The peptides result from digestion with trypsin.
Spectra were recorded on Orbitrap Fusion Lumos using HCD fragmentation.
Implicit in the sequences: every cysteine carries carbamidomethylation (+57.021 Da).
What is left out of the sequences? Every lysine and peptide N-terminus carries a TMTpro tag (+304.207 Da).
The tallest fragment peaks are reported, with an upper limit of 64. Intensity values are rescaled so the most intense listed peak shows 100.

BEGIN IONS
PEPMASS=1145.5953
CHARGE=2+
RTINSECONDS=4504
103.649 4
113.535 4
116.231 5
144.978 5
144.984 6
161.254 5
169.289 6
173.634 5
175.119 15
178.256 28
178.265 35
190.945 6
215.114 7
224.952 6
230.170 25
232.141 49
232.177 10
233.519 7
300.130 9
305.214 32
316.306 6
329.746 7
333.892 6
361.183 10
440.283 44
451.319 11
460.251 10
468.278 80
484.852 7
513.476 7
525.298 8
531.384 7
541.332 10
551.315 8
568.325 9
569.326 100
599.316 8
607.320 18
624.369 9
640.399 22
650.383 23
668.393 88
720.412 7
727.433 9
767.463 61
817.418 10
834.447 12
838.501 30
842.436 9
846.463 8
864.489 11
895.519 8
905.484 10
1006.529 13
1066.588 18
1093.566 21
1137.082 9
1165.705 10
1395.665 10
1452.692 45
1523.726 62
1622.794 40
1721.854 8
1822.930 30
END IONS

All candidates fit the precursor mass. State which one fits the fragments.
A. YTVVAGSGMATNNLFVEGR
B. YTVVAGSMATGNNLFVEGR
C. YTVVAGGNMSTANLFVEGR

C, that is, YTVVAGGNMSTANLFVEGR. Looking at matched b and y ions, we get 19 for A, 19 for B and 21 for C.

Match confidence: near certain
Annotation:
y1 175.119
y2 232.141
y3 361.183
y4 460.251
y5 607.320
y7 834.447
y8 905.484
y9 1006.529
y10 1093.566
y13 1395.665
y14 1452.692
y15 1523.726
y16 1622.794
y17 1721.854
b1 468.278
b2 569.326
b3 668.393
b4 767.463
b5 838.501
b6 895.519
b8 1066.588
y2-NH3 215.114
y7-NH3 817.418
b2-H2O 551.315
b3-H2O 650.383
a1 440.283
a2 541.332
a3 640.399
prec-NH3^2 1137.082
internal AGGN 300.130
whole tag 305.214